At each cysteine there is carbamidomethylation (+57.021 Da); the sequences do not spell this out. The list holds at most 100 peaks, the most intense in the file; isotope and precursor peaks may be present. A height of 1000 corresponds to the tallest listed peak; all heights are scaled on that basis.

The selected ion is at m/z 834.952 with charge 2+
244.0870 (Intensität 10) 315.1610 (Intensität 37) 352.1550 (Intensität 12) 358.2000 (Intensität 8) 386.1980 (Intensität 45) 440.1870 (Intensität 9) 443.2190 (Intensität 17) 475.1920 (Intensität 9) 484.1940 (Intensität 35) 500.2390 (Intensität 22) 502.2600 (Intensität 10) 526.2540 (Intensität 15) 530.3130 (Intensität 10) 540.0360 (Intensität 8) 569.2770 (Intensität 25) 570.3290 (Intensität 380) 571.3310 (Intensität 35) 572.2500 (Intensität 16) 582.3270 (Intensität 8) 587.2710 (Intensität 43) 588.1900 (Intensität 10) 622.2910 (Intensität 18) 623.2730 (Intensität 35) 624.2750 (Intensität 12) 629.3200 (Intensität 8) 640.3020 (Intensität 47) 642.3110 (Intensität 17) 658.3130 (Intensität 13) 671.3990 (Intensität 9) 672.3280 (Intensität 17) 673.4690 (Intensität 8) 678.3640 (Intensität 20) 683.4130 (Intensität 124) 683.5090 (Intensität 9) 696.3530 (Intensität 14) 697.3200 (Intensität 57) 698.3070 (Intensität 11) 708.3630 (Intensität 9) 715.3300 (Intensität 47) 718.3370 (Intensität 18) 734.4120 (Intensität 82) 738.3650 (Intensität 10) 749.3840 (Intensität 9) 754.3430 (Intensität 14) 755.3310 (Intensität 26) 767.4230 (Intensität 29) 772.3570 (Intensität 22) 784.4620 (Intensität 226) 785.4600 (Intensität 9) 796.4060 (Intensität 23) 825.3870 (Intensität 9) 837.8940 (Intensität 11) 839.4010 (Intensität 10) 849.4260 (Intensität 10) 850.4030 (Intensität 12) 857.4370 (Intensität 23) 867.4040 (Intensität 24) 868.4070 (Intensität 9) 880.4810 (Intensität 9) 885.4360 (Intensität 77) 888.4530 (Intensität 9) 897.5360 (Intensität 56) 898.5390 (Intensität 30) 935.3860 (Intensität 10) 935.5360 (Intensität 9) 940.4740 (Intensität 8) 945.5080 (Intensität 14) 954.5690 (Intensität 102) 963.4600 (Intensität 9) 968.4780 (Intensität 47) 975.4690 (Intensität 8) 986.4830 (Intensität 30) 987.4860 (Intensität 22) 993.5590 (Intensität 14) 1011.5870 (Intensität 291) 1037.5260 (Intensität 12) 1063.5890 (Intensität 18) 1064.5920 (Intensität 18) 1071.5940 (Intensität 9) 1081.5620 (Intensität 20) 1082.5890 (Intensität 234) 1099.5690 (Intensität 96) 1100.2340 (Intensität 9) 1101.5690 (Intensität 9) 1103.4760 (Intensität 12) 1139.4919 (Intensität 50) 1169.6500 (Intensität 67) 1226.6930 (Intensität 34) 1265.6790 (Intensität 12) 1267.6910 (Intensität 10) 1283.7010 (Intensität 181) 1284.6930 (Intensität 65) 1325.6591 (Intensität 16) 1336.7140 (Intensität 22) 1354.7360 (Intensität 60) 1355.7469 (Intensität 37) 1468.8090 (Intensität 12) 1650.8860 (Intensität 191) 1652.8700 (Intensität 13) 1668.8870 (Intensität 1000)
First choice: SNLAGGSAGGLTLPANLR
Chance of being right: 99%
Other possibilities: nothing close
Calculated monoisotopic mass: 1667.8955 Da; Intensity explained: 74%; Source protein: Protein transport protein SEC24 (PDIGIT_LOCUS8066, A0A9W4UHI9); Position in protein: 637-654; Measured neutral mass: 1667.889 Da
Fragment assignments: 315.1610: b3; 386.1980: b4; 443.2190: b5; 500.2390: b6; 570.3290: y5; 571.3310: y5 iso1; 587.2710: b7; 640.3020: b8-H2O; 658.3130: b8; 683.4130: y6; 697.3200: b9-H2O; 698.3070: b9-NH3; 715.3300: b9; 734.4120: y16++; 754.3430: b10-H2O; 755.3310: b10-NH3; 767.4230: y7-NH3; 772.3570: b10; 784.4620: y7; 785.4600: y7 iso1; 857.4370: a11; 885.4360: b11; 897.5360: y8; 898.5390: y8 iso1; 954.5690: y9; 968.4780: b12-H2O; 986.4830: b12; 987.4860: b12 iso1; 993.5590: y10-H2O; 1011.5870: y10; 1081.5620: b13-H2O; 1099.5690: b13; 1169.6500: y12; 1226.6930: y13; 1265.6790: y14-H2O; 1283.7010: y14; 1336.7140: y15-H2O; 1354.7360: y15; 1355.7469: y15 iso1; 1668.8870: prec

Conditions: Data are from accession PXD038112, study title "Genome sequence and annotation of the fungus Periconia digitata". Sample species: Periconia digitata. Recorded for this sample: strain: Y3 (CNCM I-4278); material: mycelium. Peptides were generated by digestion with trypsin. The mass spectrometer was timsTOF Pro.